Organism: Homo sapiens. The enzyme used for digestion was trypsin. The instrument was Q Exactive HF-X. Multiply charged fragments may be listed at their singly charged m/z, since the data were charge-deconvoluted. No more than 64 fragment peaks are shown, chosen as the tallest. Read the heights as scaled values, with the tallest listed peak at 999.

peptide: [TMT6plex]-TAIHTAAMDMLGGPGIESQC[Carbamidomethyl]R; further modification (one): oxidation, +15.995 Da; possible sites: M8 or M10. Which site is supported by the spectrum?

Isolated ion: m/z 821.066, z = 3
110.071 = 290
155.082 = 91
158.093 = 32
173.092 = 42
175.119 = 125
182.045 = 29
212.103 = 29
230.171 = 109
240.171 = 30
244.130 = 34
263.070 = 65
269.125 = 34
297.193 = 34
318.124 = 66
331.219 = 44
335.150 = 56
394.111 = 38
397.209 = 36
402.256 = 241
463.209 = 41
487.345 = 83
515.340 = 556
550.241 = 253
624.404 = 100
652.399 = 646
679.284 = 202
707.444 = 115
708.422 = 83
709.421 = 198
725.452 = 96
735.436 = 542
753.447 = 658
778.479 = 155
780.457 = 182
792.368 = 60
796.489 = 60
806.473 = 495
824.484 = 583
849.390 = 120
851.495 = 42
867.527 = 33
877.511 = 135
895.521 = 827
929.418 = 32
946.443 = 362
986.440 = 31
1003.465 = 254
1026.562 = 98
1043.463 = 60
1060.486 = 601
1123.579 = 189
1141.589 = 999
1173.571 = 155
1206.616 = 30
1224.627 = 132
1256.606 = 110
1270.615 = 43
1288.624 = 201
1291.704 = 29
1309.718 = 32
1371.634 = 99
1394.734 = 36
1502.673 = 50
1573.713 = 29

With the modification on M10 there is a fit to b8 at 1026.562 and b9 at 1141.589; with it on M8 there is not. So it is M10: [TMT6plex]-TAIHTAAMDM[Oxidation]LGGPGIESQC[Carbamidomethyl]R.

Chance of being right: 99%
Peak assignments: 175.119 y1 | 335.150 y2 | 463.209 y3 | 550.241 y4 | 679.284 y5 | 792.368 y6 | 849.390 y7 | 946.443 y8 | 1003.465 y9 | 1060.486 y10 | 1173.571 y11 | 331.219 b1 | 402.256 b2 | 515.340 b3 | 652.399 b4 | 753.447 b5 | 824.484 b6 | 895.521 b7 | 1026.562 b8 | 1141.589 b9 | 1288.624 b10 | 158.093 y1-NH3 | 318.124 y2-NH3 | 929.418 y8-NH3 | 986.440 y9-NH3 | 1043.463 y10-NH3 | 1256.606 y12-CH4SO | 1371.634 y13-CH4SO | 1502.673 y14-CH4SO | 1573.713 y15-CH4SO | 735.436 b5-H2O | 806.473 b6-H2O | 877.511 b7-H2O | 1123.579 b9-H2O | 1224.627 b10-CH4SO | 1270.615 b10-H2O | 1394.734 b12-CH4SO | 487.345 a3 | 624.404 a4 | 725.452 a5 | 796.489 a6 | 867.527 a7 | 155.082 GP internal | 173.092 TA internal | 212.103 GGP internal | 244.130 TAA internal | 263.070 DM[Oxidation] internal | 269.125 GGPG internal | 394.111 MDM[Oxidation] internal | 397.209 PGIE internal | 110.071 immonium H | 230.171 whole tag